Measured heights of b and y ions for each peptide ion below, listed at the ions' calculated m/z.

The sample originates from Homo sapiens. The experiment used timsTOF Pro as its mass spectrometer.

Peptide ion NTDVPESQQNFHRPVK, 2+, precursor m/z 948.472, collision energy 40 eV
246.18 662 y2+
331.12 999 b3+
343.23 325 y3+
430.19 587 b4+
499.34 787 y4+
527.25 537 b5+
656.29 986 b6+
743.32 262 b7+
897.51 125 y7+
1025.56 637 y8+
1153.62 150 y9+
1240.65 475 y10+
1260.55 125 b11+
1466.75 524 y12+

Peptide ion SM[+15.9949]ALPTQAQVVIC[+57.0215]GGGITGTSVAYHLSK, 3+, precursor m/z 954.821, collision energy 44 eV
234.14 103 y2+
235.07 208 b2+
306.11 999 b3+
419.20 390 b4+
484.29 159 y4+
516.25 182 b5+
582.31 202 y11++
617.30 321 b6+
647.35 301 y5+
718.39 311 y6+
724.38 96 y15++
745.35 179 b7+
804.40 314 y16++
816.39 76 b8+
860.94 275 y17++
904.49 179 y8+
944.45 119 b9+
1005.54 341 y9+
1043.52 33 b10+
1059.55 268 y21++
1062.56 40 y10+
1142.59 36 b11+
1163.61 69 y11+
1174.11 192 y23++
1222.63 407 y24++
1255.67 40 b12+
1276.69 284 y12+
1279.18 175 y25++
1314.69 238 y26++
1333.71 86 y13+
1390.73 76 y14+
1447.75 179 y15+
1586.77 66 b16+
1607.78 155 y16+

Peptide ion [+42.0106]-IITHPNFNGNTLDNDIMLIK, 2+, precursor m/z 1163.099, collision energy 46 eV
260.20 559 y2+
370.23 491 b3+
373.28 999 y3+
504.32 948 y4+
507.29 948 b4+
617.41 643 y5+
718.39 847 b6+
732.43 898 y6+
846.48 711 y7+
865.46 406 b7+
979.50 559 b8+

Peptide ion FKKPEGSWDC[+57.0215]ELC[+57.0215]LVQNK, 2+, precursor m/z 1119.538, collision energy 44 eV
276.17 999 b2+
404.27 364 b3+
488.28 532 y4+
630.36 252 b5+
687.38 373 b6+
761.40 635 y6+
1075.52 327 b9+
1235.55 318 b10+

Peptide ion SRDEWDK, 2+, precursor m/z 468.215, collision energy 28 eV
244.14 460 b2+
262.14 963 y2+
359.17 697 b3+
448.22 201 y3+
488.21 999 b4+
577.26 381 y4+
674.29 244 b5+
692.29 338 y5+
789.32 798 b6+

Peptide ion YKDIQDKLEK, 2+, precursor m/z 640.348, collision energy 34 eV
292.17 369 b2+
389.24 722 y3+
407.19 661 b3+
517.33 999 y4+
520.28 722 b4+
632.36 753 y5+
648.34 615 b5+
760.42 692 y6+
873.50 707 y7+
891.46 722 b7+
988.53 676 y8+
1004.54 676 b8+
1116.63 353 y9+
1133.58 538 b9+

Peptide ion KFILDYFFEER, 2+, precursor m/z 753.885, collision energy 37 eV
276.17 144 b2+
304.16 304 y2+
389.25 545 b3+
433.20 310 y3+
502.34 999 b4+
580.27 247 y4+
617.37 419 b5+
727.34 666 y5+
780.43 304 b6+
890.40 775 y6+
1005.43 528 y7+
1118.52 230 y8+
1231.60 505 y9+
1378.67 258 y10+

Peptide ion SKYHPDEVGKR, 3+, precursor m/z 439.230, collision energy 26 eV
303.21 342 y2+
360.24 233 y3+
379.20 238 b3+
400.72 621 y7++
429.19 445 b7++
459.30 466 y4+
469.25 466 y8++
516.26 316 b4+
550.78 316 y9++
588.35 932 y5+
614.83 135 y10++
703.37 533 y6+
728.34 310 b6+
800.43 999 y7+
857.38 171 b7+

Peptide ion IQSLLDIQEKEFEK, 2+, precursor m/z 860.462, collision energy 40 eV
242.15 276 b2+
276.16 488 y2+
329.18 999 b3+
423.22 306 y3+
442.27 423 b4+
552.27 311 y4+
555.35 364 b5+
670.38 417 b6+
680.36 282 y5+
783.46 194 b7+
809.40 353 y6+
911.52 59 b8+
937.46 611 y7+
1040.56 276 b9+
1050.55 200 y8+
1165.57 323 y9+
1168.66 71 b10+
1278.66 276 y10+
1391.74 294 y11+
1478.77 135 y12+

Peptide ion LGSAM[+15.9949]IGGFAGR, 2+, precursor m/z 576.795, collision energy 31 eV
303.18 362 y3+
450.25 500 y4+
476.22 790 b5+
507.27 580 y5+
564.29 999 y6+
589.30 379 b6+
677.37 846 y7+
703.34 362 b8+
824.41 427 y8+
850.41 185 b9+
895.45 572 y9+
1039.50 290 y11+

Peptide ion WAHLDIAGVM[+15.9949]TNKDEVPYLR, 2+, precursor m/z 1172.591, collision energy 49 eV
395.18 785 b3+
451.27 846 y3+
508.27 540 b4+
548.32 398 y4+
623.29 673 b5+
647.39 510 y5+
736.38 418 b6+
776.43 347 y6+
807.41 377 b7+
864.44 999 b8+
891.46 285 y7+
963.50 224 b9+
1019.55 245 y8+
1133.59 285 y9+
1234.64 398 y10+
1381.68 326 y11+
1568.75 296 b14+
1608.81 387 y14+

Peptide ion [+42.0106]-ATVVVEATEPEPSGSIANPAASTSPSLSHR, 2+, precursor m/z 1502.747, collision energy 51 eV
312.18 384 y2+
399.21 230 y3+
413.24 999 b4+
512.29 717 y4+
512.31 555 b5+
641.35 512 b6+
696.38 504 y6+
712.39 282 b7+
783.41 512 y7+
813.44 427 b8+
884.46 94 y8+
971.49 222 y9+
1042.53 171 y10+
1113.56 367 y11+
1168.57 316 b11+
1210.62 376 y12+

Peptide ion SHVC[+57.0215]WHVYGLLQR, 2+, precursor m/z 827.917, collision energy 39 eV
225.10 401 b2+
303.18 365 y2+
324.17 532 b3+
416.26 408 y3+
484.20 423 b4+
586.37 999 y5+
670.28 146 b5+
749.43 314 y6+
807.34 620 b6+
848.50 394 y7+
906.40 80 b7+
985.56 168 y8+
1126.49 270 b9+
1171.64 284 y9+
1331.67 270 y10+
1430.74 255 y11+
1480.72 299 b12+

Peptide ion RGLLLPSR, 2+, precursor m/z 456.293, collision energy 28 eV
327.21 675 b3+
359.20 375 y3+
440.30 999 b4+
472.29 433 y4+
553.38 668 b5+
585.37 401 y5+
698.46 286 y6+
737.47 83 b7+
755.48 687 y7+